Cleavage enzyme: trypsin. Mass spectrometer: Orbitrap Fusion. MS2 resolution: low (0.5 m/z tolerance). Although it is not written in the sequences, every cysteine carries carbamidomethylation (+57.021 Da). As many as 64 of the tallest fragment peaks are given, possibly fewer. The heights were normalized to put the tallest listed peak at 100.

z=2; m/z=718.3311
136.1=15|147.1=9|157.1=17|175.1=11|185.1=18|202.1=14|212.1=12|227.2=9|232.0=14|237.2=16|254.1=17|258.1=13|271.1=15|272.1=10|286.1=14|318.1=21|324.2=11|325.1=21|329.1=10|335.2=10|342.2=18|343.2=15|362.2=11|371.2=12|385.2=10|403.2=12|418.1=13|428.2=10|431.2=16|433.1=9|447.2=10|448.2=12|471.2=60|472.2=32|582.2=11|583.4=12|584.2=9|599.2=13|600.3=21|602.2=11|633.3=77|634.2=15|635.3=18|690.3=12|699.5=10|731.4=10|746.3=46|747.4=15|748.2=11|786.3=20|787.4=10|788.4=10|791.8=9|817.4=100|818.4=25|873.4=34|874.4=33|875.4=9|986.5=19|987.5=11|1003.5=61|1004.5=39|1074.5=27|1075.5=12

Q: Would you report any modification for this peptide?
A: No, there is none to report.

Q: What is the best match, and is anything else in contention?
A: SNCAWAIGQLCR
Chance of being right: 0.99

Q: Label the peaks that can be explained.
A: 817.4 (y7) | 633.3 (y5) | 1003.5 (y8) | 746.3 (y6) | 1004.5 (y8 iso1) | 1074.5 (y9) | 818.4 (y7 iso1) | 786.3 (b7-NH3) | 185.1 (b2-NH3) | 157.1 (y1-H2O) | 431.2 (y3-NH3) | 634.2 (y5 iso1) | 747.4 (y6 iso1) | 202.1 (b2) | 1075.5 (y9 iso1) | 448.2 (y3) | 690.3 (b6) | 602.2 (b5-NH3) | 175.1 (y1) | 362.2 (b3) | 787.4 (b7-NH3 iso1) | 335.2 (y2) | 433.1 (b4)

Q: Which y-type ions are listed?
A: y1, y2, y3, y5, y6, y7, y8 and y9.

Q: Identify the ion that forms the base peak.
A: Peak m/z 817.4 -> y7: the last 7 residues (AIGQLCR), charge 1+.